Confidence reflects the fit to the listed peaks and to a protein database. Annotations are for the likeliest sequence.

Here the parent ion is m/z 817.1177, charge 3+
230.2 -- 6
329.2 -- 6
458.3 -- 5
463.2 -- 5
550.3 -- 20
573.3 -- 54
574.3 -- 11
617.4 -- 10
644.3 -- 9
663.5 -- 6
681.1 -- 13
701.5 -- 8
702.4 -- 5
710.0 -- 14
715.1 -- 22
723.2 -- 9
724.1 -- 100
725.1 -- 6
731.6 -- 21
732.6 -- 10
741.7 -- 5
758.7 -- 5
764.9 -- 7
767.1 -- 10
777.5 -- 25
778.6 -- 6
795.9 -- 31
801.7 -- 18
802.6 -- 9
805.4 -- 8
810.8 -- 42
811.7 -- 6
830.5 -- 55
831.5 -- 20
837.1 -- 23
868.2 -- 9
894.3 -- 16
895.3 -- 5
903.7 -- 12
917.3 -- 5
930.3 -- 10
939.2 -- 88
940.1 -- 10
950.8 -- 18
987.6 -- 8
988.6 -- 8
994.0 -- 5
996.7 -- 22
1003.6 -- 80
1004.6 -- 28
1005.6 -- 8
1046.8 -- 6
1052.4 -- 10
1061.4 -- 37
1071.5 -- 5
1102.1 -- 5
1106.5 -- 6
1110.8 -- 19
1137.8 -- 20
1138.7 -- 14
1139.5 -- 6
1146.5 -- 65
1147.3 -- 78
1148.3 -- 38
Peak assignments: {"b1": 329.2, "b2": 458.3, "y2": 463.2, "y3": 550.3, "b3": 573.3, "b3 M+1": 574.3, "b4": 644.3, "y4": 663.5, "y8 2+": 681.1, "b10-H2O 2+": 715.1, "b10 2+": 724.1, "y9 2+": 731.6, "y10 2+": 767.1, "y5": 777.5, "y5 M+1": 778.6, "y11-H2O 2+": 801.7, "y11 2+": 810.8, "b6": 830.5, "b6 M+1": 831.5, "b12 2+": 837.1, "y12 2+": 868.2, "y13 2+": 903.7, "y14 2+": 939.2, "b14 2+": 950.8, "y15-H2O 2+": 987.6, "b8": 988.6, "b15 2+": 994.0, "y15 2+": 996.7, "y7": 1003.6, "y7 M+1": 1004.6, "y16 2+": 1061.4, "b9-H2O": 1071.5}
Match: [+229.1629]-VEDAADSATK[+229.1629]PENLSSK[+229.1629] (0.99)
Modified residues: a TMT 6/10/11-plex tag on the N-terminus, a TMT 6/10/11-plex tag on K10 and a TMT 6/10/11-plex tag on K17
Calculated mass: 2448.3316 Da
Bond coverage: 14 of 16
Protein: Proliferation marker protein Ki-67 (MKI67, P46013)
Species: Homo sapiens

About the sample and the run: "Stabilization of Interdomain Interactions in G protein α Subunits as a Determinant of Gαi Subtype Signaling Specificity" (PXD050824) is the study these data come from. Derived from Homo sapiens. Enzyme: trypsin. Tandem mass spectra were obtained on Orbitrap Fusion by means of CID fragmentation. MS2 resolution: low (0.5 m/z tolerance).